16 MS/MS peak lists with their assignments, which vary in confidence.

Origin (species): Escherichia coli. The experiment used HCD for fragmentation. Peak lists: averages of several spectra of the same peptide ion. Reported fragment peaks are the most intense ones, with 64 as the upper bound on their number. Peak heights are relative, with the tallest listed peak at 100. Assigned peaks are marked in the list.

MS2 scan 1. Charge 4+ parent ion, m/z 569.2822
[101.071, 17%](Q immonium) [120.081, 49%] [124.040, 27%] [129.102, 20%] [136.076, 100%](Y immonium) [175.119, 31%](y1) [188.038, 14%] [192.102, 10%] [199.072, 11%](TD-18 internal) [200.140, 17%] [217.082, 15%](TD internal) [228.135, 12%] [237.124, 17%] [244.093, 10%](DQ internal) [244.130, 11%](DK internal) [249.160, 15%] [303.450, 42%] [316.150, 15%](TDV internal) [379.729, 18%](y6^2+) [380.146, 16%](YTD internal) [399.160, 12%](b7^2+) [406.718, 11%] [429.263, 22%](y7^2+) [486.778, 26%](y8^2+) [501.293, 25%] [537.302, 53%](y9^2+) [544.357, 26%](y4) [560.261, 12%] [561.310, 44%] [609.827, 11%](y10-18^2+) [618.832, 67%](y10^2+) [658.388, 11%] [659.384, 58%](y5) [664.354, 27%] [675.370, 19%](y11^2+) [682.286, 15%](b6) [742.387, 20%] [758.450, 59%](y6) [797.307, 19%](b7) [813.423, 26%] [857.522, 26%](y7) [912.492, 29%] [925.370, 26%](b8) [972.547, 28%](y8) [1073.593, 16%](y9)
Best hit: GM(ox)DKYADQLYTDVVDLQKR
Estimated confidence: almost certain
Other candidates: none

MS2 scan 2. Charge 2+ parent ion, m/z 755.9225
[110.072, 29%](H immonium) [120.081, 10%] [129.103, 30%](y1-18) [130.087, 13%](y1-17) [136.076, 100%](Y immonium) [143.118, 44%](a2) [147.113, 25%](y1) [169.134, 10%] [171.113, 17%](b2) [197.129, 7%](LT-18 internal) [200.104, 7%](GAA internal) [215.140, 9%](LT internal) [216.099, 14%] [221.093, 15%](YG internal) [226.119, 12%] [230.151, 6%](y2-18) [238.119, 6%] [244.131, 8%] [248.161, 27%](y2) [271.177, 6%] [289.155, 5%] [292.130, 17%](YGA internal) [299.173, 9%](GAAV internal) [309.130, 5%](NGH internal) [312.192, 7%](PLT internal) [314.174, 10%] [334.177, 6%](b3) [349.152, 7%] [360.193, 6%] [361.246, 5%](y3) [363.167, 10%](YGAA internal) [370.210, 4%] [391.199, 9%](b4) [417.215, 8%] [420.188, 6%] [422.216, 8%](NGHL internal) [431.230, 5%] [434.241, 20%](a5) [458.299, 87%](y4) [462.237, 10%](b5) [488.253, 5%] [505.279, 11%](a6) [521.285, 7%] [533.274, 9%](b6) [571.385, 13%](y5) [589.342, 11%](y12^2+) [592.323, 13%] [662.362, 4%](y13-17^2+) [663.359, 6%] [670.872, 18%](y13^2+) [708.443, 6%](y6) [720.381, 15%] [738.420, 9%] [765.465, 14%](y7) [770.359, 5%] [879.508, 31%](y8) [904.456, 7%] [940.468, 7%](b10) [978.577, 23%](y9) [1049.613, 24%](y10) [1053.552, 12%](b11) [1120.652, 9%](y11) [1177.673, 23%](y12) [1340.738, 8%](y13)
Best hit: GIYGAAVNGHLPLTK
Estimated confidence: almost certain
Other candidates: none

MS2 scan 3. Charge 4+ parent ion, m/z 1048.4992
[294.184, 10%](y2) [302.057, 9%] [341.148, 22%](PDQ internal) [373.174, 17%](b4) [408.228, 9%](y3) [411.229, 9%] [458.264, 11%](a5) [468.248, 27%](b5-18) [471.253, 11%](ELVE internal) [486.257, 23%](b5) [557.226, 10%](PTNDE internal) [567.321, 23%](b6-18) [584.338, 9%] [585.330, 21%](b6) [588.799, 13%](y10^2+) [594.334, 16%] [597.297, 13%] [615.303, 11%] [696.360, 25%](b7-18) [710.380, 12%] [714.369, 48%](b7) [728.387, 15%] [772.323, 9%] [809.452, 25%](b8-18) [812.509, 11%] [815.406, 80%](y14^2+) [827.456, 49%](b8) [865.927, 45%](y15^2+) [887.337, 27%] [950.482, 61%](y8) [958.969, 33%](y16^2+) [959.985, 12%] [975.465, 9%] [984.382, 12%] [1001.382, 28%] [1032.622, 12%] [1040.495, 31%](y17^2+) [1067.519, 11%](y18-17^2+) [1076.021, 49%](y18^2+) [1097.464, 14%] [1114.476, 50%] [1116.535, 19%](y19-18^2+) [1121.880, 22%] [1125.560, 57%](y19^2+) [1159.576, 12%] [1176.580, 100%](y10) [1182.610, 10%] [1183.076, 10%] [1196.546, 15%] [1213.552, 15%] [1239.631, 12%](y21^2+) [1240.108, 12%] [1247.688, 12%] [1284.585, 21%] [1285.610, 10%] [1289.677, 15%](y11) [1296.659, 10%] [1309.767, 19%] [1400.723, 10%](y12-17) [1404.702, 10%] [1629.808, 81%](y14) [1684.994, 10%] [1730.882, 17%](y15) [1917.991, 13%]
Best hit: GSVELVEIPTNDETNDN(deam)IVAYWTPDQLPEPGKEMNFK
Estimated confidence: about even
Other candidates: GSVELVEIPTNDETN(deam)DNIVAYWTPDQLPEPGKEMNFK, less likely; GSVELVEIPTN(deam)DETNDNIVAYWTPDQLPEPGKEMNFK, less likely

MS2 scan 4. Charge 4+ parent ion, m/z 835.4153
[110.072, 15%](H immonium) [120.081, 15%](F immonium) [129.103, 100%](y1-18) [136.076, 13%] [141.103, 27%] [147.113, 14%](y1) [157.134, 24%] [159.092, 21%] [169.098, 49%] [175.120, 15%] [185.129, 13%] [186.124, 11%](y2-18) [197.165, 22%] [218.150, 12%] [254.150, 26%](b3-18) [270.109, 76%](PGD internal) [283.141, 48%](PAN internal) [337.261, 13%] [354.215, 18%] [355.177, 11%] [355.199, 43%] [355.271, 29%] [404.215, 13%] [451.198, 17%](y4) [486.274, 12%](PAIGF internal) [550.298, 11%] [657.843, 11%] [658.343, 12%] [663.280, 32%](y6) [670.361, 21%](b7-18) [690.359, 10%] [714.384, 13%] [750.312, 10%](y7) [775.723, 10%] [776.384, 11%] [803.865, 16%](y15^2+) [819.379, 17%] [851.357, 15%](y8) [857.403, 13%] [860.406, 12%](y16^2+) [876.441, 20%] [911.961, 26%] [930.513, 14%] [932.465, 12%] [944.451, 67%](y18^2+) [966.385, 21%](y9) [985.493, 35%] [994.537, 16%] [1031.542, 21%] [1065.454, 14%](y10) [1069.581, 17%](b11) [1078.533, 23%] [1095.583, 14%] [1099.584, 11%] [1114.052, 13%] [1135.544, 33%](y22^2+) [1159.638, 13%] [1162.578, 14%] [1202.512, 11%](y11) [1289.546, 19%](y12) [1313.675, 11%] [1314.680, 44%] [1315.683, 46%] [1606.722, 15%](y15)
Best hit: GTLMATLPANVPGDIPAIGFISHVDTSPDC(cam)SGK
Estimated confidence: highly likely
Other candidates: none

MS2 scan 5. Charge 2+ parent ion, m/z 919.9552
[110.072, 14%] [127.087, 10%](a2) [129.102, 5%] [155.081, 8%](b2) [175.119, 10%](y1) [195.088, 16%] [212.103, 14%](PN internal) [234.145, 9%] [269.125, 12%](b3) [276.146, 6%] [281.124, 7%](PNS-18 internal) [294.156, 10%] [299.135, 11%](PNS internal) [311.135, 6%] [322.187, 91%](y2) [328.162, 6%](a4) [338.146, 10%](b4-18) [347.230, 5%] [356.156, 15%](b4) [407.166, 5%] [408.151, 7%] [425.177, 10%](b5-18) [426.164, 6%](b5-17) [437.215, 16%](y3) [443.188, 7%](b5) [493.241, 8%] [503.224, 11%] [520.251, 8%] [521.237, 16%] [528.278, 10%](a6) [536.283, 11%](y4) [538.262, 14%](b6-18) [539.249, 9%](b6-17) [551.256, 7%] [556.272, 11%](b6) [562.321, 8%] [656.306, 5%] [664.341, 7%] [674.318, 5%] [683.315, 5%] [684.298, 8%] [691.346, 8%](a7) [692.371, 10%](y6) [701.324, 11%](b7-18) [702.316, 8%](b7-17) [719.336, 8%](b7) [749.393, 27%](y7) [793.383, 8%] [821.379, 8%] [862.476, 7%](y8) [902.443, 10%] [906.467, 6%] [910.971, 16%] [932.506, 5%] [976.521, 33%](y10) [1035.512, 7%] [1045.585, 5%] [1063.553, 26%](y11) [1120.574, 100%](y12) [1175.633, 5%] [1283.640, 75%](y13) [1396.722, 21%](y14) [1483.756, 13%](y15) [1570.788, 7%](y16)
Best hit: GPNSSLYGSGGLGGVVDFR
Estimated confidence: almost certain
Other candidates: none

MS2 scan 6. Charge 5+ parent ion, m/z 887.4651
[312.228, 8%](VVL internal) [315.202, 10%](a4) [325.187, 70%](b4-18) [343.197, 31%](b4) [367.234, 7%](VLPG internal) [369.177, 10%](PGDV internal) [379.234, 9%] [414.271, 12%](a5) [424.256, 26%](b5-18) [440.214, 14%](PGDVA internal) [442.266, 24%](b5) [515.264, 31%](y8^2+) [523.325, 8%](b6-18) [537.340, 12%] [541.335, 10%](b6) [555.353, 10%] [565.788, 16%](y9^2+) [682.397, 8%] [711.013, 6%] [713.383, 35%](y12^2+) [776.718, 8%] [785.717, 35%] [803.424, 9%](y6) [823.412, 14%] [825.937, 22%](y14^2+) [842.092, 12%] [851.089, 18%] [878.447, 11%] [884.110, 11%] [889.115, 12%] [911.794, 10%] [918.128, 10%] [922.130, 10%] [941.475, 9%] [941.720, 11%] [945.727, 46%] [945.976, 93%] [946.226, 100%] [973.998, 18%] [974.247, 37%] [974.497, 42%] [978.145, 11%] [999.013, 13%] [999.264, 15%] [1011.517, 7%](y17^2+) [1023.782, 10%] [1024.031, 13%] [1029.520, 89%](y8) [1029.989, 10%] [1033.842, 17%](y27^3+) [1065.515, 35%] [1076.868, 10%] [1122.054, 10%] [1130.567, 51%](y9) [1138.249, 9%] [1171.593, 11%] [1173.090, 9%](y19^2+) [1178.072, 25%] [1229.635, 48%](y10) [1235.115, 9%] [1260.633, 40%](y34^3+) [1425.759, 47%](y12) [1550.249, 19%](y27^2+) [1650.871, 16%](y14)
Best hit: GVSVVVLPGDVALKPAPEGATMHWYHAPQPVVTPEEEELRK
Estimated confidence: highly likely
Other candidates: none

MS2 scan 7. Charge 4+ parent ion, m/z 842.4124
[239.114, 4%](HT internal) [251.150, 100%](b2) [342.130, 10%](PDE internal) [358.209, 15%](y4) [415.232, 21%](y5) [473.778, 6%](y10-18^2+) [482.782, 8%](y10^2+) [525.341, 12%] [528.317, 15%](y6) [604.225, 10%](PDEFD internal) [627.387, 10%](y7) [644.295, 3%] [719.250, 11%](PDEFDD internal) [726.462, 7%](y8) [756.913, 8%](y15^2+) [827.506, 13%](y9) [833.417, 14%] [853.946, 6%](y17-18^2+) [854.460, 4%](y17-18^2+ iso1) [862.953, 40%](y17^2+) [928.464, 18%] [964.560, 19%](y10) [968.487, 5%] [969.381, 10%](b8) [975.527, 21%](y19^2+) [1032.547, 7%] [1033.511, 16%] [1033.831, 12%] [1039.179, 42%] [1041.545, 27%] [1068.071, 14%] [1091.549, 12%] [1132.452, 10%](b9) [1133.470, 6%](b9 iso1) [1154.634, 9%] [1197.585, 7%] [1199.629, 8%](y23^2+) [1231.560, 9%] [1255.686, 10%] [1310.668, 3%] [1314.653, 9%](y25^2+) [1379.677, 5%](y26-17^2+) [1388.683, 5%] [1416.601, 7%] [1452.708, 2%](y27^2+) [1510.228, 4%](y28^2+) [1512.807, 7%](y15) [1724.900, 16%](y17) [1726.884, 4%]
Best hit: HLPDEFDDYVAN(deam)PKPN(deam)GYQSIHTVVLGPGGK
Estimated confidence: almost certain
Other candidates: none

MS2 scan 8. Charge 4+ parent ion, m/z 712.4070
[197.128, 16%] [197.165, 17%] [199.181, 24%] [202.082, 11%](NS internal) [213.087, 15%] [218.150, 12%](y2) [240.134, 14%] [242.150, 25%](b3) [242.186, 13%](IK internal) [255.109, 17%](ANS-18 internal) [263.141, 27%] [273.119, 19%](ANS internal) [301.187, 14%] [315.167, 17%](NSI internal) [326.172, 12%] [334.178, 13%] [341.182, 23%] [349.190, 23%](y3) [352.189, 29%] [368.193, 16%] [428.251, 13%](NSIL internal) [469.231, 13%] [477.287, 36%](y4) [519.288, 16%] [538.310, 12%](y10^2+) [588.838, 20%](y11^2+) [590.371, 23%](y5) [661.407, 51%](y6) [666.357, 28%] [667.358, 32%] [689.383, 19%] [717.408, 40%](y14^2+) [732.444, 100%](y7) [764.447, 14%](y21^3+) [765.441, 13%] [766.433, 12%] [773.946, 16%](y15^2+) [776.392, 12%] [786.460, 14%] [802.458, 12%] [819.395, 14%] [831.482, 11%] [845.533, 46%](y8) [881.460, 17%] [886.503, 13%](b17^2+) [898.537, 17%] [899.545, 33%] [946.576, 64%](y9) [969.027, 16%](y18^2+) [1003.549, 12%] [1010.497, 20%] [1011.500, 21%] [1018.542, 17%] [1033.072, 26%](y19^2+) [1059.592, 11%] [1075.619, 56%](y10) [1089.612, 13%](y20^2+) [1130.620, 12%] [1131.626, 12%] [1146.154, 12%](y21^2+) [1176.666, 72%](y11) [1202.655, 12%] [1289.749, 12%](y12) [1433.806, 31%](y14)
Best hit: GIANSILIKFN(deam)QIGSLTETLAAIKMAK
Estimated confidence: almost certain
Other candidates: none

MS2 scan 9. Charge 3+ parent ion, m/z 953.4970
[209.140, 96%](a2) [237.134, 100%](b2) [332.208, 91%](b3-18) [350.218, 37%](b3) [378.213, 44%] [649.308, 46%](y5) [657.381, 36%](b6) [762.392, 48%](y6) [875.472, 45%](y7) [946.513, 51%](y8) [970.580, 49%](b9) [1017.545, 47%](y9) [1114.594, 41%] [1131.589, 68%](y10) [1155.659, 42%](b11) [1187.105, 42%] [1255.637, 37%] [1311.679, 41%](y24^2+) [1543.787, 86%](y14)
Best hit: HVLHGISLLGQC(cam)PDSINAALIC(cam)RGEK
Estimated confidence: highly likely
Other candidates: none

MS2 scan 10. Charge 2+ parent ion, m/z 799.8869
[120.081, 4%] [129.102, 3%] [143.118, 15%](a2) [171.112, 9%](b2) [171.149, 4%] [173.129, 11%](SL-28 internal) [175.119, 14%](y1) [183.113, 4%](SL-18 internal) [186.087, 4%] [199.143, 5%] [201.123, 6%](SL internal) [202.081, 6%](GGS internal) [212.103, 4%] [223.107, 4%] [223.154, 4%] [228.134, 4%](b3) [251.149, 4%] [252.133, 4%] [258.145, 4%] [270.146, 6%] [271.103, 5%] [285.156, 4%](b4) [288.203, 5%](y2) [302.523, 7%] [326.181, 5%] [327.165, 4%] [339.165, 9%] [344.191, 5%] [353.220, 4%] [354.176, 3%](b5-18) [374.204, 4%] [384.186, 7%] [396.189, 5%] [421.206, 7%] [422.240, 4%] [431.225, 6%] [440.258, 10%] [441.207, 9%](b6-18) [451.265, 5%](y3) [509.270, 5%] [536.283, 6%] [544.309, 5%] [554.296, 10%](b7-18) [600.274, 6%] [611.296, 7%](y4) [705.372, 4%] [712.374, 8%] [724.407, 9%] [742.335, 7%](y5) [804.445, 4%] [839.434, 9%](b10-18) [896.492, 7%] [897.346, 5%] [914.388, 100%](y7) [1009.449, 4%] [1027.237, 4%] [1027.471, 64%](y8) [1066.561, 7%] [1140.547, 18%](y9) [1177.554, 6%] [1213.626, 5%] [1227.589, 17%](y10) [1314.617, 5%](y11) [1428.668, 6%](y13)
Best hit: GLGGSSLIN(deam)GMC(cam)YIR
Estimated confidence: almost certain
Other candidates: none

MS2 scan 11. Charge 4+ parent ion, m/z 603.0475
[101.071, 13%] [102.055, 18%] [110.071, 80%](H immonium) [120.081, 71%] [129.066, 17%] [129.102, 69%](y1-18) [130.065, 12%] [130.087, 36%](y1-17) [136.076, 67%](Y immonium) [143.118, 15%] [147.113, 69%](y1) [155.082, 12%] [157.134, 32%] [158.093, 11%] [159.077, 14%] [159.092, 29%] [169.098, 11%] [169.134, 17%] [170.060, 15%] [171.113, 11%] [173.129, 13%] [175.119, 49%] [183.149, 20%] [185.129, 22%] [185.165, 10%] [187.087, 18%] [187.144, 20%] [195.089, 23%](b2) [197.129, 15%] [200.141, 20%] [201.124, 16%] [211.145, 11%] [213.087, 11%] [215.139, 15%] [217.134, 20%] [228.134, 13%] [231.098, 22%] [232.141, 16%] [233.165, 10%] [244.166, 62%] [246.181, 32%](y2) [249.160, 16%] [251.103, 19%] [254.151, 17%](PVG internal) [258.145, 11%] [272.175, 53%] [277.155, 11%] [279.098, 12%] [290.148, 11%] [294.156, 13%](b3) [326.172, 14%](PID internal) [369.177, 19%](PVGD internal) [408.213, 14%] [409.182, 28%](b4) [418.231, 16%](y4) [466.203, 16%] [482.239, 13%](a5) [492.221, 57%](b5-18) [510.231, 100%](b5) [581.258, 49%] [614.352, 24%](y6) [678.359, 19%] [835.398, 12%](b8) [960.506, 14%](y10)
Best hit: HGVDTPIDYLNSHGTSTPVGDVK
Estimated confidence: highly likely
Other candidates: none

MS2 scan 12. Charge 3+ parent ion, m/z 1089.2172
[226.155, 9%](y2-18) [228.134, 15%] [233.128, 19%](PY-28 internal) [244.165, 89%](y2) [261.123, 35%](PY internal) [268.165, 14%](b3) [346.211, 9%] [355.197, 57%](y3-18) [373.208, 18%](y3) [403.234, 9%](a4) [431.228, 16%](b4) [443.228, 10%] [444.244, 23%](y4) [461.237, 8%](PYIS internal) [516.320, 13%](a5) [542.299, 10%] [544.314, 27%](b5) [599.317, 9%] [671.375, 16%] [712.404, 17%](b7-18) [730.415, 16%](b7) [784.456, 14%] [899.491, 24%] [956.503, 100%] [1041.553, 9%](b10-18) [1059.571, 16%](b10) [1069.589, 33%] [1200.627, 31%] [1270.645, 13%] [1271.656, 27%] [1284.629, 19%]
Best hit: GLPYISVLTDPTMGGVSASFAMLGDLN(deam)IAEPK
Estimated confidence: highly likely
Other candidates: none

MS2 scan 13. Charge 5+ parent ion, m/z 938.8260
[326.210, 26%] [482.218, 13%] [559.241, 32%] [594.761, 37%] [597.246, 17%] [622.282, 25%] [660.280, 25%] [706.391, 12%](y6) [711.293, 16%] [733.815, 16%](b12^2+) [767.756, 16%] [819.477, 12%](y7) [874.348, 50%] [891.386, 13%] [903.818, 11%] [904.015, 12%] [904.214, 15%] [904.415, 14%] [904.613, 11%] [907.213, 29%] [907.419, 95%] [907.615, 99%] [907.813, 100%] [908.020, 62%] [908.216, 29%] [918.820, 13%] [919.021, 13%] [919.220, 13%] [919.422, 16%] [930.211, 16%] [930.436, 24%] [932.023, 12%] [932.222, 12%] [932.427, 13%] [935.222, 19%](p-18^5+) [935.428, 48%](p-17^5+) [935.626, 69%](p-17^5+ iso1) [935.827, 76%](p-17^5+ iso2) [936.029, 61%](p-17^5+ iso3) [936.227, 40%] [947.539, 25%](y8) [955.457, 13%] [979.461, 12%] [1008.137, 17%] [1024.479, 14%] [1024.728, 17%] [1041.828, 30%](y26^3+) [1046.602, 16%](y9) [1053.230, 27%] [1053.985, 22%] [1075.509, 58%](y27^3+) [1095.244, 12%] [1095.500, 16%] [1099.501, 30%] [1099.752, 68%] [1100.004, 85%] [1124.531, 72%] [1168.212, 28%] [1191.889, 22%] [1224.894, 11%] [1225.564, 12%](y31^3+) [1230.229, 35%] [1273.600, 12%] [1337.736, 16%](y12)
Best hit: GHWDNYKDAMFTTSSEN(deam)REYC(cam)IKPM(ox)NC(cam)PGHVQIFNQGLK
Estimated confidence: less likely
Other candidates: GHWDNYKDAMFTTSSENREYC(cam)IKPM(ox)N(deam)C(cam)PGHVQIFNQGLK, less likely; GHWDNYKDAM(ox)FTTSSEN(deam)REYC(cam)IKPMNC(cam)PGHVQIFNQGLK, less likely; GHWDN(deam)YKDAMFTTSSENREYC(cam)IKPM(ox)NC(cam)PGHVQIFNQGLK, less likely

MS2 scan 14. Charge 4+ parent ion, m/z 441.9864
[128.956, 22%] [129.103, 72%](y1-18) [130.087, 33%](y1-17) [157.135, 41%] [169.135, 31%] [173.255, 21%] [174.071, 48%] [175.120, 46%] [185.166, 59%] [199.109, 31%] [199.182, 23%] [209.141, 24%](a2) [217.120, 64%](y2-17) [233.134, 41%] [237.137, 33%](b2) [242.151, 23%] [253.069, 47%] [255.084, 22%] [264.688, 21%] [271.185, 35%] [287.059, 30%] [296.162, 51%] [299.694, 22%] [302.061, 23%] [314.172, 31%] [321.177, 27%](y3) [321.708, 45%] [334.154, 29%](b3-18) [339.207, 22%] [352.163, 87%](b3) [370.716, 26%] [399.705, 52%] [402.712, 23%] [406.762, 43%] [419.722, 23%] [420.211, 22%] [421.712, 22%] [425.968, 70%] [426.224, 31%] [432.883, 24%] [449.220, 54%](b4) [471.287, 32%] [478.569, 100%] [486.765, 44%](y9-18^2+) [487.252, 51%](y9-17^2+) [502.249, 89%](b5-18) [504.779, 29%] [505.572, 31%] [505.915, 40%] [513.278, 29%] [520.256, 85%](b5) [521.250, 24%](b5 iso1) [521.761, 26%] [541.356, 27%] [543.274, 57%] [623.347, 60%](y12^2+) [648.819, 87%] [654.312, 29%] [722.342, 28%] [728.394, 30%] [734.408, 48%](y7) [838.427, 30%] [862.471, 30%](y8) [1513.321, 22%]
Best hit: HVDPAAAIQQGKVESSK
Estimated confidence: almost certain
Other candidates: none

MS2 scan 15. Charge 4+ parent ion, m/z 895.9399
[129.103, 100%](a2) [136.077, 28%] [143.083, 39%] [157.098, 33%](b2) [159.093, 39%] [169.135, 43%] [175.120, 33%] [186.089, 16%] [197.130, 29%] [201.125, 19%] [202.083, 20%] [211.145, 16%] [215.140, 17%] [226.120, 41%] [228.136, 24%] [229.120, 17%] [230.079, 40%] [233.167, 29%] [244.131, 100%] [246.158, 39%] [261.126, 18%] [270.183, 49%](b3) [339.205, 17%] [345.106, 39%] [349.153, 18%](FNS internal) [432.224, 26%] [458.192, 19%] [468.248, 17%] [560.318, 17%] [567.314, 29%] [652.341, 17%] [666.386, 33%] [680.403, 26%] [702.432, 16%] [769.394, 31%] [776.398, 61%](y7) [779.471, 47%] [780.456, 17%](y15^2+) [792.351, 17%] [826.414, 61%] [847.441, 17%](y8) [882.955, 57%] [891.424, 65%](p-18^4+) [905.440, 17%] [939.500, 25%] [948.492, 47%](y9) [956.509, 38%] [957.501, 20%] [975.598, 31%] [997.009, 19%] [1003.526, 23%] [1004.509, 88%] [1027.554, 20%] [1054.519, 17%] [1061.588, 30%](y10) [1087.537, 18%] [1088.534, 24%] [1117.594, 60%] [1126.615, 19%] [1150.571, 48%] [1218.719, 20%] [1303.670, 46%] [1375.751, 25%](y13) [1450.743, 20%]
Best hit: GVLFNSGEFN(deam)GLDHEAAFN(deam)AIADKLTAMGVGERK
Estimated confidence: less likely
Other candidates: GVLFN(deam)SGEFN(deam)GLDHEAAFNAIADKLTAMGVGERK, less likely; GVLFN(deam)SGEFNGLDHEAAFN(deam)AIADKLTAMGVGERK, less likely

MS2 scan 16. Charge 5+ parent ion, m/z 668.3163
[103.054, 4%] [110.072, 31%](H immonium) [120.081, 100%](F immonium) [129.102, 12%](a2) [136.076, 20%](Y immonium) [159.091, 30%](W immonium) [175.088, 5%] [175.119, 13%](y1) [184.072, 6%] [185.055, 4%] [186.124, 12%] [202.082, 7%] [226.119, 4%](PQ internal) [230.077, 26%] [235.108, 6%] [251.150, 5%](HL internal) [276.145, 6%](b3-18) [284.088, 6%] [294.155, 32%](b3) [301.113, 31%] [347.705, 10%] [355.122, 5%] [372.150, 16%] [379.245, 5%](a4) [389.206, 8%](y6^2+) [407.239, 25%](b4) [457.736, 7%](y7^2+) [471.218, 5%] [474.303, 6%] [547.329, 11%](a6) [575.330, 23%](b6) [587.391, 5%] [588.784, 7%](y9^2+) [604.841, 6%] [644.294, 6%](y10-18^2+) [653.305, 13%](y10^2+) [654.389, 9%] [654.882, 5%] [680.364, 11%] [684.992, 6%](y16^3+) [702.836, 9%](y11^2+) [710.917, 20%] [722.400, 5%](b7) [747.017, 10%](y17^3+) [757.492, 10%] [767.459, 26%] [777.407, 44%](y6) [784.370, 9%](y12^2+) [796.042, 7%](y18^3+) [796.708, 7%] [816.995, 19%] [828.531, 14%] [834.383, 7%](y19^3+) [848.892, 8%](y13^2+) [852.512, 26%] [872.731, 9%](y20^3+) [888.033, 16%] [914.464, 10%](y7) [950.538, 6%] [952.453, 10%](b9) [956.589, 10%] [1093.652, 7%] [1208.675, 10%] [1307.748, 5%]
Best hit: GVHLPAFDDFWNNKEYVEFDHPQMFVR
Estimated confidence: almost certain
Other candidates: none